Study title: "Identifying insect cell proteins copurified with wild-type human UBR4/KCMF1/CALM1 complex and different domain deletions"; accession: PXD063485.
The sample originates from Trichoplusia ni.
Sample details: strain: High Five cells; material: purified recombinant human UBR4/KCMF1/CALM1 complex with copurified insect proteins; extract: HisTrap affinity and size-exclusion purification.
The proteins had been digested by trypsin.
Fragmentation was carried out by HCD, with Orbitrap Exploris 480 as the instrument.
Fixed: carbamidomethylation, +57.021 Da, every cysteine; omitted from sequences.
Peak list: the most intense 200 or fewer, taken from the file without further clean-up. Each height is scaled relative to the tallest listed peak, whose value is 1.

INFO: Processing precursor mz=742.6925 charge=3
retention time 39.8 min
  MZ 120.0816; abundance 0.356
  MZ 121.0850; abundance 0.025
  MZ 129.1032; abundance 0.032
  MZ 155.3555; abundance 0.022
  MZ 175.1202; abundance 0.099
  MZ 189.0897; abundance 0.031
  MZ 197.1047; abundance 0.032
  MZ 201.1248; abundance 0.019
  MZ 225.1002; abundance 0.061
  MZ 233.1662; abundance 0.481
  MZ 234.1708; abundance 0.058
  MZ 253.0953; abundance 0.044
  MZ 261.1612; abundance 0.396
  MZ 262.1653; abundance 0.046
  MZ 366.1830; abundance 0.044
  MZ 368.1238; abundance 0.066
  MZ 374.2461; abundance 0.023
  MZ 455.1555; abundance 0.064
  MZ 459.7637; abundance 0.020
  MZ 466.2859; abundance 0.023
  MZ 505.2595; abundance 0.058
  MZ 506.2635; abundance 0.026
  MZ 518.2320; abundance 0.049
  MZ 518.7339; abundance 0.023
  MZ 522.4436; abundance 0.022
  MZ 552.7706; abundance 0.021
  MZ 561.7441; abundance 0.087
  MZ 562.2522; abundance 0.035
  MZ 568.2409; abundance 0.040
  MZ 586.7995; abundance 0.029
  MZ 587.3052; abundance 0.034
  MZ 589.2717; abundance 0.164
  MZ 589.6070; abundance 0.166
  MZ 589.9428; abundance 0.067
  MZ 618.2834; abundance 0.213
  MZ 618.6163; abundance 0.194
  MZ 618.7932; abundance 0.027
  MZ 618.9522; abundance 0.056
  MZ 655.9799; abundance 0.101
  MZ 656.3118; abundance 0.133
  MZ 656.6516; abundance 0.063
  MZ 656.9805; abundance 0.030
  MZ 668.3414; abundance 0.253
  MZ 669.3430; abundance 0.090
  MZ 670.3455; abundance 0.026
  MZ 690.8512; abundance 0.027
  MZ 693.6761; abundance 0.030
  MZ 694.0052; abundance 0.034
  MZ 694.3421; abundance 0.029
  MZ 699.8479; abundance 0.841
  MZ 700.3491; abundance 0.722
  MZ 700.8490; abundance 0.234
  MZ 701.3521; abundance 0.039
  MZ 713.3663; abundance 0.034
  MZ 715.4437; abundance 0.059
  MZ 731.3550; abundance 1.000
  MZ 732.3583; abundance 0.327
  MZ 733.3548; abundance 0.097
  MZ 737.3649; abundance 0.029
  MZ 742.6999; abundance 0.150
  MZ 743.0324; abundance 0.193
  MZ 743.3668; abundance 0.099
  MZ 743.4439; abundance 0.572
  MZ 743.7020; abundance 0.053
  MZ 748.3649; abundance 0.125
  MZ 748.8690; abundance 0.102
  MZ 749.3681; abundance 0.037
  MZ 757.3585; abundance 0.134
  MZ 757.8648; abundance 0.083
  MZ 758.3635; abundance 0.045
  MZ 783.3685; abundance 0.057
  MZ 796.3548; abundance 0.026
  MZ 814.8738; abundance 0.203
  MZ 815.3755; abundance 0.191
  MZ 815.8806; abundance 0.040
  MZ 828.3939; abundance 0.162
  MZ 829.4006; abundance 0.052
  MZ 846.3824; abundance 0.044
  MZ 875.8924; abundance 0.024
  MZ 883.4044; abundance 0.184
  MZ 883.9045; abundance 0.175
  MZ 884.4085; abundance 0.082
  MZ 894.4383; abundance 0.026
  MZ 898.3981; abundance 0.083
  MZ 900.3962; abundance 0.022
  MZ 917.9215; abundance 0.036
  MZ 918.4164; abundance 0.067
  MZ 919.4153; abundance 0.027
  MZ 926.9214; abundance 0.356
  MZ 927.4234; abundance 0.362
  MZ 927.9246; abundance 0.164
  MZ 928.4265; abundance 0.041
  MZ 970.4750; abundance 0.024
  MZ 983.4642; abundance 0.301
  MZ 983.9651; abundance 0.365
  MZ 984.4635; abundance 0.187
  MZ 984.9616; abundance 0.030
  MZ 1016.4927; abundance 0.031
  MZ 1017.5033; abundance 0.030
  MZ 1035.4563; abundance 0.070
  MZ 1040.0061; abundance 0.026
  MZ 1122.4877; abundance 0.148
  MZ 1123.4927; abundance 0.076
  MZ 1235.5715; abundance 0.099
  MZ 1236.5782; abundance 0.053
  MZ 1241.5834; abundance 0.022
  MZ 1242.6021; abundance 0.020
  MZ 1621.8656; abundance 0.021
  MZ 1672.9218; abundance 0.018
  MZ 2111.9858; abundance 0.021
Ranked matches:
  FLLSHDDPERAVDPEMQAR (0.99)
Mods: none
Elemental formula: C95H148N28O32S
Backbone bonds with an ion: 13 of 18
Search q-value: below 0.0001
From protein: Ankyrin repeat domain-containing protein 17 isoform X1 (LOC113496677, A0A7E5VUF2)
Residues: 92-110
Taxon: Trichoplusia ni
Stretches of unproven order: P8-E9, A11-V12, P14-E15, M16-A18
Matched peaks: immonium F at 120.0816; immonium F 13C at 121.0850; y1 at 175.1202; internal SH-28 at 197.1047; internal LS at 201.1248; internal SH at 225.1002; a2 at 233.1662; a2 13C at 234.1708; internal HD at 253.0953; b2 at 261.1612; b2 13C at 262.1653; y6(2+) at 366.1830; internal HDD at 368.1238; b3 at 374.2461; internal SHDD at 455.1555; y4 at 505.2595; y4 13C at 506.2635; y10(2+) at 586.7995; y10(2+) 13C at 587.3052; y16(3+) at 618.2834; y16(3+) 13C at 618.6163; y16(3+) 13C2 at 618.9522; y17(3+) at 655.9799; y17(3+) 13C at 656.3118; y17(3+) 13C2 at 656.6516; y17(3+) 13C3 at 656.9805; internal PERAVD at 668.3414; internal PERAVD 13C at 669.3430; internal PERAVD 13C2 at 670.3455; b12(2+) at 690.8512; y18(3+) at 693.6761; y18(3+) 13C at 694.0052; y18(3+) 13C2 at 694.3421; y12(2+) at 699.8479; y12(2+) 13C at 700.3491; y12(2+) 13C2 at 700.8490; y12(2+) 13C3 at 701.3521; b6 at 713.3663; y6 at 731.3550; y6 13C at 732.3583; y6 13C2 at 733.3548; precursor(3+) at 742.6999; precursor(3+) 13C at 743.0324; precursor(3+) 13C2 at 743.3668; precursor(3+) 13C3 at 743.7020; b13(2+) at 748.3649; b13(2+) 13C at 748.8690; b13(2+) 13C2 at 749.3681; y13(2+) at 757.3585; y13(2+) 13C at 757.8648; y13(2+) 13C2 at 758.3635; y14(2+) at 814.8738; y14(2+) 13C at 815.3755; y14(2+) 13C2 at 815.8806; b7 at 828.3939; b7 13C at 829.4006; y7 at 846.3824; y15(2+) at 883.4044; y15(2+) 13C at 883.9045; y15(2+) 13C2 at 884.4085; b16-17(2+) at 918.4164; y17(2+) at 983.4642; y17(2+) 13C at 983.9651; y17(2+) 13C2 at 984.4635; y17(2+) 13C3 at 984.9616; y9 at 1016.4927; y9 13C at 1017.5033; y18(2+) at 1040.0061